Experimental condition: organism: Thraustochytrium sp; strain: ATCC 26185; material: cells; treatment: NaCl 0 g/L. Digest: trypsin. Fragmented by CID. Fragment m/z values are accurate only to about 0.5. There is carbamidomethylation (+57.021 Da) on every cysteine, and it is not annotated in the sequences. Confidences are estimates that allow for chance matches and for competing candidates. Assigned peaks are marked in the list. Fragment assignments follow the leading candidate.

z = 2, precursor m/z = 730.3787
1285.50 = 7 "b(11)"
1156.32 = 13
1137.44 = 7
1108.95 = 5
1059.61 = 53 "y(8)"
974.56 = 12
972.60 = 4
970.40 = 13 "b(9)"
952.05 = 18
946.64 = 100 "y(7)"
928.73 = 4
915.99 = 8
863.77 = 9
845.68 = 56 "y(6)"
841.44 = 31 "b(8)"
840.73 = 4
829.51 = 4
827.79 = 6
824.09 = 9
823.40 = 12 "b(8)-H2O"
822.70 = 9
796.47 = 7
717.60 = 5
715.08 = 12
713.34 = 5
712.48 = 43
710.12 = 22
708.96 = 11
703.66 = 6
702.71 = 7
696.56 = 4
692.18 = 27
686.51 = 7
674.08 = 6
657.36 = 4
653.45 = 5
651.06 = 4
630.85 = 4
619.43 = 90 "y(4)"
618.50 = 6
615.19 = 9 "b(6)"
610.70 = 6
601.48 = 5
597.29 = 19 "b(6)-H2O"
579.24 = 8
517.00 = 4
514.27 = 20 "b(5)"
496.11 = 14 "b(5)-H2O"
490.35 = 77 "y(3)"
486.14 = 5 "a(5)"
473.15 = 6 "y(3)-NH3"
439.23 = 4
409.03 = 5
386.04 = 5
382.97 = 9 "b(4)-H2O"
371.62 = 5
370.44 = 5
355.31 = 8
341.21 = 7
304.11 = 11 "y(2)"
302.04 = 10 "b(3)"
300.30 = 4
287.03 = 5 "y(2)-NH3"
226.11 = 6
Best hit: EGDVLTLLEWER (high, 99%)
Modified residues: none; Elemental formula: C65H102N16O22; Precursor mass error: +5.1 ppm; Share of listed intensity explained: 60%; Cleavages seen: 8 of 11; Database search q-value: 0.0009; Order not fixed by the main ion series: E1-D3